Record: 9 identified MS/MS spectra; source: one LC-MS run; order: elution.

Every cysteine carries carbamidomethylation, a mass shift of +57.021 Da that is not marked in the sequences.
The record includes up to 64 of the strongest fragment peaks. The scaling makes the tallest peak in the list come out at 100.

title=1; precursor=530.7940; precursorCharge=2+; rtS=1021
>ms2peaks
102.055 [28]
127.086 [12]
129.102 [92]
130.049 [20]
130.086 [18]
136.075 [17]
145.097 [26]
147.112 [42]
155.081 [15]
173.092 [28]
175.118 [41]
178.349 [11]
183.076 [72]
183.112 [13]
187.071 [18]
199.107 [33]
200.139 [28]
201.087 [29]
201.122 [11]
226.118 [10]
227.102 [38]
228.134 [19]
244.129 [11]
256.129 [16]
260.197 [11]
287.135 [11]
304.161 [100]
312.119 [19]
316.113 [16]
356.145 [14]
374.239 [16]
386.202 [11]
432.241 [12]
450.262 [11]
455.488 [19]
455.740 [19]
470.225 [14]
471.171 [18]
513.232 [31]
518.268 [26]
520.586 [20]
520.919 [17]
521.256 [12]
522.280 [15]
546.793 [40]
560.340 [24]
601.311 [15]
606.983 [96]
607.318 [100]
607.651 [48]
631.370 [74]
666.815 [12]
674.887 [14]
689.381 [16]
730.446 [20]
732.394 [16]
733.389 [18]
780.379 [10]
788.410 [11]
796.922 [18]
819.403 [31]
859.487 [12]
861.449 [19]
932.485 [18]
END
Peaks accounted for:
ion	m/z
y1-H2O+	129.10
y1-NH3+	130.09
y1+	147.11
y2+	260.20
prec-NH3++	522.28
y7+	819.40
y8+	932.49
Putative peptide: KINDLCGIK [85%] or EAEVASQVVK at M+1 [10%]
More than one sequence is compatible with the scan.
Molecular formula: C45H81N13O14S
Calculated monoisotopic mass: 1059.5747 Da
Neutral mass: 1059.573 Da

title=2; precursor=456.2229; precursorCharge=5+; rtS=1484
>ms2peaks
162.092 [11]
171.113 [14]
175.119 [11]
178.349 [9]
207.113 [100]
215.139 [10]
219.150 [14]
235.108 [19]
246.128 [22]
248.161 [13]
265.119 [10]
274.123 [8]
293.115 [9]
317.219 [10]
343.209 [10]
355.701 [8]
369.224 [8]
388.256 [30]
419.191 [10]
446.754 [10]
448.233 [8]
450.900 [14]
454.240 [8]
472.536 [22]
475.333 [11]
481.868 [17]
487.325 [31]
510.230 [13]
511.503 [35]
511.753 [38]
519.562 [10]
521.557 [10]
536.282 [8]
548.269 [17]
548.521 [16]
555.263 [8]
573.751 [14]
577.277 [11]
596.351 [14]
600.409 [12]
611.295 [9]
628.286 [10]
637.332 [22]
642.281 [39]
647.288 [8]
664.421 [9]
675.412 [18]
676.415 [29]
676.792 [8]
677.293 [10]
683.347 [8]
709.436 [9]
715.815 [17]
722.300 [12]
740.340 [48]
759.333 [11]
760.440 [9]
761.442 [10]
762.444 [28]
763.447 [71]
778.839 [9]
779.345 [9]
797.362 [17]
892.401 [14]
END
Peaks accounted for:
ion	m/z
a2+	207.11
b2+	235.11
y3+	317.22
y4+	388.26
y5+	487.33
y6+	600.41
b13++	759.33
y7+	760.44
Putative peptide: SFDDGNRDRPYGHCLVAGLK [90%]
Molecular formula: C97H149N31O31S
Calculated monoisotopic mass: 2276.0756 Da
Neutral mass: 2276.078 Da

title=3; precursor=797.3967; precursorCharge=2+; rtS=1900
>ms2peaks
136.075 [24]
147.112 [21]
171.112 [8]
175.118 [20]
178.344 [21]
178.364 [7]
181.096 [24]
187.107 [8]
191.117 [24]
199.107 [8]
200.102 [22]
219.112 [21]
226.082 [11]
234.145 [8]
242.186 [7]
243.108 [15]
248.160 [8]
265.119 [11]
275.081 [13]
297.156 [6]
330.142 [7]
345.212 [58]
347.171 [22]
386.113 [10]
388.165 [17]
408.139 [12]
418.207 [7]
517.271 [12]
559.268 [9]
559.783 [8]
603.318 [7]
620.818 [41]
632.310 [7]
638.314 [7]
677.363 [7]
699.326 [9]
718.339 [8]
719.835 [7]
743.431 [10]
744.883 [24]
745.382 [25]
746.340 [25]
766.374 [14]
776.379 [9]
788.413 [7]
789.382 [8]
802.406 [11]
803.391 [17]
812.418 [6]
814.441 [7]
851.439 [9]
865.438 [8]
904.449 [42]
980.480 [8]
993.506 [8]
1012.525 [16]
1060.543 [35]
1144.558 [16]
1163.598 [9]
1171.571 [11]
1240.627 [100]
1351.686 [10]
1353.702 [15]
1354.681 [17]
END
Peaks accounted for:
ion	m/z
imm. Y	136.08
y1+	175.12
b2-NH3+	226.08
b2+	243.11
b3+	330.14
y5+	603.32
y6+	766.37
y7+	865.44
y8+	993.51
y10+	1163.60
y12+	1351.69
Putative peptide: NQSTGIQVYGEIER [90%]
Molecular formula: C67H108N20O25
Calculated monoisotopic mass: 1592.7794 Da
Neutral mass: 1592.779 Da

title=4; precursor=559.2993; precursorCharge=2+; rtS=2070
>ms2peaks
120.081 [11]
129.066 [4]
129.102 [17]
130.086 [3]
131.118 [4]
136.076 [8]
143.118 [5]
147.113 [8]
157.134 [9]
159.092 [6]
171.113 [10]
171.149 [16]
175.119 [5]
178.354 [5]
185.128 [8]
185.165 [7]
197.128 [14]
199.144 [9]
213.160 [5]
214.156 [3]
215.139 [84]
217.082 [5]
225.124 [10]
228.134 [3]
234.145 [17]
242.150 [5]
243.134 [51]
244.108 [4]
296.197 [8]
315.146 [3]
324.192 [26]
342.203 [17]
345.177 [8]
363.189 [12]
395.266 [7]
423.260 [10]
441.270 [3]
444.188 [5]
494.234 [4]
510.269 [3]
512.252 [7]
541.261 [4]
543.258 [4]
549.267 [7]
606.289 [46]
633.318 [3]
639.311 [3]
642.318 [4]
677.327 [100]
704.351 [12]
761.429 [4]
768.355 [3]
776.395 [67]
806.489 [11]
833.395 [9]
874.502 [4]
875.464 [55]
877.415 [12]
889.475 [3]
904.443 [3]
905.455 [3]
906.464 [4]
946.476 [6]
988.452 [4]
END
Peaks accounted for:
ion	m/z
int AG	129.07
y1-H2O+	129.10
y1-NH3+	130.09
int VA-CO	143.12
y1+	147.11
imm. W	159.09
int VA	171.11
int VV-CO	171.15
int IV-CO	185.17
int VV	199.14
int IV	213.16
a2+	215.14
int ES	217.08
b2-H2O+	225.12
int VAG	228.13
y2+	234.15
b2+	243.13
int GW	244.11
int AGW	315.15
b3-H2O+	324.19
b3+	342.20
y3-H2O+	345.18
y3+	363.19
b4-H2O+	423.26
b4+	441.27
int AGWE	444.19
y4+	549.27
y5+	606.29
y6+	677.33
y7+	776.40
y8+	875.46
Putative peptide: EIVVAGWESK [99%]
Molecular formula: C51H80N12O16
Calculated monoisotopic mass: 1116.5815 Da
Neutral mass: 1116.584 Da

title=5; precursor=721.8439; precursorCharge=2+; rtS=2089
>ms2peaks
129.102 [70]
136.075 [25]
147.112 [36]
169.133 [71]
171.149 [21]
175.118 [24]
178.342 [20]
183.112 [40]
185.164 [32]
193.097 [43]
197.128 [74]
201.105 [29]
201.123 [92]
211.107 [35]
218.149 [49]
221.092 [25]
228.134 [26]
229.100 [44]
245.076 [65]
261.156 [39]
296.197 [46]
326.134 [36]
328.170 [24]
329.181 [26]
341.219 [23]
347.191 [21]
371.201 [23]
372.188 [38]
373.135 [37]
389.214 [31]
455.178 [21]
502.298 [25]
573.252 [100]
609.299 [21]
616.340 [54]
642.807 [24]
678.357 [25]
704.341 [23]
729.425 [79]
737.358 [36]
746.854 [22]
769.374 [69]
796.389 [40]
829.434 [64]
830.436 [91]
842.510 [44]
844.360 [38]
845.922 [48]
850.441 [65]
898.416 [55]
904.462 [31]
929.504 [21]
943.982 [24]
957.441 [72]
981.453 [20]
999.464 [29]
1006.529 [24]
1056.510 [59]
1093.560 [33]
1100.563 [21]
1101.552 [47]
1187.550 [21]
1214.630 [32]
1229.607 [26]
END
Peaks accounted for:
ion	m/z
imm. Y	136.08
y1+	175.12
a3+	228.13
y10++	642.81
y6+	844.36
y7+	957.44
y8+	1056.51
y9+	1187.55
Putative peptide: GTPMVLDNNYYR [90%]
Molecular formula: C63H95N17O20S
Calculated monoisotopic mass: 1441.6660 Da
Neutral mass: 1441.673 Da
Likely also present: EVDEQILNIQNK (2+), giving y1+ 147.11, y2+ 261.16, y3+ 389.21, y4+ 502.30, y5+ 616.34, y6+ 729.43, y7+ 842.51, y10+ 1214.63

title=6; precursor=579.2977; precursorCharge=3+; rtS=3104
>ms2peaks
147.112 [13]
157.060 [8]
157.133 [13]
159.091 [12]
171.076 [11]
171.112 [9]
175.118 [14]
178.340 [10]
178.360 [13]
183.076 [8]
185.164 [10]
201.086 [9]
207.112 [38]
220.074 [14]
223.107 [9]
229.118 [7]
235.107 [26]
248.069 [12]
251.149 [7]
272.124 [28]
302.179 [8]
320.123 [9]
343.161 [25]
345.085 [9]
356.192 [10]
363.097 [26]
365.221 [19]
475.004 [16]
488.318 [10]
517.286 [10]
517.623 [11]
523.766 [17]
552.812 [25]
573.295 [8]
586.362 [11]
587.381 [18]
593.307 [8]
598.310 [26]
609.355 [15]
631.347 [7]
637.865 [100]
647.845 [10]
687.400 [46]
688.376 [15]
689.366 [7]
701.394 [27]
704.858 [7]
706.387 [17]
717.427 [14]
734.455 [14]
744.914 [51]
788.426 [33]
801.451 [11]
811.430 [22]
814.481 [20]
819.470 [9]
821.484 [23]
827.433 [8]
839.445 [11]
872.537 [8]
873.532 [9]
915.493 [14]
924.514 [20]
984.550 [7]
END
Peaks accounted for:
ion	m/z
y1+	175.12
a2+	220.07
b2+	248.07
int DVG	272.12
b3-H2O+	345.09
b3+	363.10
y6++	365.22
y9++	552.81
prec-H2O+++	573.30
y10++	609.36
y11++	637.87
y12++	687.40
y13++	744.91
y14++	788.43
y7-NH3+	827.43
Putative peptide: CSDVGIFIDELGVRR [99%]
Molecular formula: C74H122N22O24S
Calculated monoisotopic mass: 1734.8723 Da
Neutral mass: 1734.871 Da

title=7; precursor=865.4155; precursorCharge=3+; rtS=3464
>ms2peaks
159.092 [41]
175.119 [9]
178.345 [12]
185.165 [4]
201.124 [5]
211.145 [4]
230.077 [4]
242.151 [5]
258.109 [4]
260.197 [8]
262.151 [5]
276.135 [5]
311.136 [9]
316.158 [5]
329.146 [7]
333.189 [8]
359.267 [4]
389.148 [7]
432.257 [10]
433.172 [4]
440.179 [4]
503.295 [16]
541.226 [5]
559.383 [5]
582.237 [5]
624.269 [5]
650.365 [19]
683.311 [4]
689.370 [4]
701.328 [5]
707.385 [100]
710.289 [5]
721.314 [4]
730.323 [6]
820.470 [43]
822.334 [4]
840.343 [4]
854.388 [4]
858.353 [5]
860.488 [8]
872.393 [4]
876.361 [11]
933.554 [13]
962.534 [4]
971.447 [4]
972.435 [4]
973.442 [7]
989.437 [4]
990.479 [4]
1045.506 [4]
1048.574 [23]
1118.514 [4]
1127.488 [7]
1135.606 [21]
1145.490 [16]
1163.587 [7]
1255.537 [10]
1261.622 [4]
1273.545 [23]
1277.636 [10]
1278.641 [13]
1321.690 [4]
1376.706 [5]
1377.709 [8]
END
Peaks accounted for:
ion	m/z
imm. W	159.09
y1+	175.12
int AVA	242.15
y2+	262.15
int GFA	276.14
y3+	333.19
int WSD	389.15
y4+	432.26
b4-H2O+	433.17
y5+	503.30
y6+	650.37
b6-H2O+	683.31
y7-H2O+	689.37
b6+	701.33
y7+	707.39
b13-H2O++	721.31
b13++	730.32
y8+	820.47
b8-H2O+	854.39
b8+	872.39
y9+	933.55
b9+	973.44
y10+	1048.57
b11-H2O+	1127.49
y11+	1135.61
b11+	1145.49
b12-H2O+	1255.54
b12+	1273.55
y12+	1321.69
Putative peptide: EGYTIHGNTGDQWSDLLGFAVASR [99%]
Molecular formula: C114H168N32O38
Calculated monoisotopic mass: 2593.2197 Da
Neutral mass: 2593.225 Da

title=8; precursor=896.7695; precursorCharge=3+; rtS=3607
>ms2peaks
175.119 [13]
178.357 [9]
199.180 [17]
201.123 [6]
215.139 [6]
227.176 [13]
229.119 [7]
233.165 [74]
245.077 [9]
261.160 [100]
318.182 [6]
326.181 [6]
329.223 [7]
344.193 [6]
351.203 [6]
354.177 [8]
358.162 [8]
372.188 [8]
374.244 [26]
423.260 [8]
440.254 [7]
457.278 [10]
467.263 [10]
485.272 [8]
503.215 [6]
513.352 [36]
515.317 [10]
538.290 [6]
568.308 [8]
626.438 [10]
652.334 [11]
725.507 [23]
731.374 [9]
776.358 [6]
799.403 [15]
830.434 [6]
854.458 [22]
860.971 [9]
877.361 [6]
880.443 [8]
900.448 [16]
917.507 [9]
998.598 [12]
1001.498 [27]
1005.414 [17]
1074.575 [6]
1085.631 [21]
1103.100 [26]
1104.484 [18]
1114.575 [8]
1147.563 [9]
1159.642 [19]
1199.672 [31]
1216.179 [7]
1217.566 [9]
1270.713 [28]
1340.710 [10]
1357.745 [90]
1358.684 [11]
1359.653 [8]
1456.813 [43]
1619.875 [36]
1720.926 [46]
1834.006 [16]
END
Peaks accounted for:
ion	m/z
y3+	423.26
b10++	503.22
y4+	538.29
y5+	652.33
y6+	799.40
b9+	877.36
y7+	900.45
y8+	1001.50
b10+	1005.41
b11+	1104.48
y9+	1114.58
b12+	1217.57
Putative peptide: SKDSGDGTEQVLLDELTTFNDYIK [90%]
Molecular formula: C116H182N28O45
Calculated monoisotopic mass: 2687.2814 Da
Neutral mass: 2687.287 Da

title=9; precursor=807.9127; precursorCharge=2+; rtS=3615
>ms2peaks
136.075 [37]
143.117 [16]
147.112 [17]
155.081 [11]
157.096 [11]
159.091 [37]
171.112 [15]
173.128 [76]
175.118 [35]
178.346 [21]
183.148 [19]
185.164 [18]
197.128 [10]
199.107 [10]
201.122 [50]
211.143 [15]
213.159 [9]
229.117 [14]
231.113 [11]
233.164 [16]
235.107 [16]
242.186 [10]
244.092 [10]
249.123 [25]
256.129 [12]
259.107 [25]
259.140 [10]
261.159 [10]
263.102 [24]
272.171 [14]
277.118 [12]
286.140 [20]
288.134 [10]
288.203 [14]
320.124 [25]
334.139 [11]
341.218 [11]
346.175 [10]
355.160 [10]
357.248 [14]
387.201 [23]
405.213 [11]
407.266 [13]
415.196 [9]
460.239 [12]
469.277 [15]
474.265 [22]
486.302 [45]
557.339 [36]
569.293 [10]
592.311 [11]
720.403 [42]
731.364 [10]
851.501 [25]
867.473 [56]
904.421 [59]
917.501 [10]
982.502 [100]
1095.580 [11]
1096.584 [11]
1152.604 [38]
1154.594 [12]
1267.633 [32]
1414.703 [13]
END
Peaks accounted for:
ion	m/z
y1+	147.11
y2-H2O+	242.19
a2+	249.12
b2-H2O+	259.11
b2+	277.12
b3+	334.14
y3+	407.27
b4-H2O+	415.20
y7+	851.50
Putative peptide: EFGVEAMPTFVFIK [90%]
Molecular formula: C78H115N15O20S
Calculated monoisotopic mass: 1613.8164 Da
Neutral mass: 1613.811 Da

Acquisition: Organism of origin: Arabidopsis thaliana. Sample details: material: whole seedlings; time: 11 days old. Digest: trypsin. Fragmentation was carried out by HCD, with Orbitrap Fusion Lumos as the instrument.